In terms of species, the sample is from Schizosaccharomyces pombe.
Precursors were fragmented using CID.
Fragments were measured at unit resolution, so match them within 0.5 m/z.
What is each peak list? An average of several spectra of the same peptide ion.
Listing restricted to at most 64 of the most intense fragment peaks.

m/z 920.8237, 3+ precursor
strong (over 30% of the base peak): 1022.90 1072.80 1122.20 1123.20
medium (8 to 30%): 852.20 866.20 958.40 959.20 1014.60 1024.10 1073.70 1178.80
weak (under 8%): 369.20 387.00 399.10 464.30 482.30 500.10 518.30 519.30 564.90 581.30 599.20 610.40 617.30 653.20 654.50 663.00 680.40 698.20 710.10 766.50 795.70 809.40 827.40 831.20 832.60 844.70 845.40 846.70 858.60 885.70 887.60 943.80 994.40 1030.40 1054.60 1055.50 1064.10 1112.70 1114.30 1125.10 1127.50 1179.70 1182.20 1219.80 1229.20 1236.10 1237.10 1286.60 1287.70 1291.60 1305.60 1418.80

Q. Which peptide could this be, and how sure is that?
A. TSTDIVVENAAQLLSQFVFSVLGGHK [0.99]

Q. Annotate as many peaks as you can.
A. 518.30 is b5 | 519.30 is b5 M+1 | 599.20 is b6-H2O | 610.40 is y6 | 617.30 is b6 | 680.40 is y7-NH3 | 710.10 is y13(2+) | 766.50 is y14(2+) | 845.40 is b8 | 852.20 is y24-H2O(3+) | 866.20 is y16(2+) | 958.40 is y18(2+) | 1022.90 is y19(2+) | 1072.80 is y20(2+) | 1122.20 is y21(2+) | 1178.80 is y22(2+) | 1236.10 is y23(2+) | 1286.60 is y24(2+) | 1305.60 is y12 | 1418.80 is y13